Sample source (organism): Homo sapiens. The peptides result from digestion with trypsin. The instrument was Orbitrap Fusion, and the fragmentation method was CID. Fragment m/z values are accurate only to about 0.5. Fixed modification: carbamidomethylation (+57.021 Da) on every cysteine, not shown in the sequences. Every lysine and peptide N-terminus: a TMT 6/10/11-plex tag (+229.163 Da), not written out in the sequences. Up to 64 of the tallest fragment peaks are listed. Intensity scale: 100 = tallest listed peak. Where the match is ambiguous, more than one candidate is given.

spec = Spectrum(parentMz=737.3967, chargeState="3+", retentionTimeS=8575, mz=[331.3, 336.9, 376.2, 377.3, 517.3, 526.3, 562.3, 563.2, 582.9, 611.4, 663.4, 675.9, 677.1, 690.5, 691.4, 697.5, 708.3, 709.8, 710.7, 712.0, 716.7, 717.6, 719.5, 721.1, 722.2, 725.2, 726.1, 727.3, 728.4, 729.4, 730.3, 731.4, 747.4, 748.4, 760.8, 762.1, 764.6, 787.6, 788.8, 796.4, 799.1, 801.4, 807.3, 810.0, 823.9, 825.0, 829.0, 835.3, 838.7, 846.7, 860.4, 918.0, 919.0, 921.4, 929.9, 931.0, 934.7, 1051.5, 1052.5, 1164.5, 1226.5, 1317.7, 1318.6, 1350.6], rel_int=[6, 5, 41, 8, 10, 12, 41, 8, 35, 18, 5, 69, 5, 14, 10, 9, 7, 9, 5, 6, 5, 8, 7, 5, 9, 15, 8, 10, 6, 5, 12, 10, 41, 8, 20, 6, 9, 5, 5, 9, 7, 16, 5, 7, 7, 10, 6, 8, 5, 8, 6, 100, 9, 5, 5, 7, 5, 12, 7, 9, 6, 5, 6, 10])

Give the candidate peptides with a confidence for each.
TPNCVSYLGELGQWK, 0.99

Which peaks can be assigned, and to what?
376.2: y1
562.3: y2
690.5: y3
747.4: y4
860.4: y5
835.3: y12^2+
331.3: b1
801.4: b5
1051.5: b7
526.3: b7^2+
1164.5: b8
582.9: b8^2+
611.4: b9^2+
1350.6: b10
675.9: b10^2+
760.8: b12^2+
825.0: b13^2+
918.0: b14^2+
730.3: y4-NH3
517.3: b7-H2O^2+
377.3: y1 13C
563.2: y2 13C
748.4: y4 13C
1052.5: b7 13C

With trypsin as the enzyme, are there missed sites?
It has none.

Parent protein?
Lymphocyte antigen 75 (LY75, O60449), residues 459 to 473.

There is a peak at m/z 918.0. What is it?
You are looking at b14^2+ at m/z 918.0, which corresponds to the first 14 residues (TPNCVSYLGELGQW), charge 2+.

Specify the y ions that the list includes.
y1, y2, y3, y4, y5 and y12.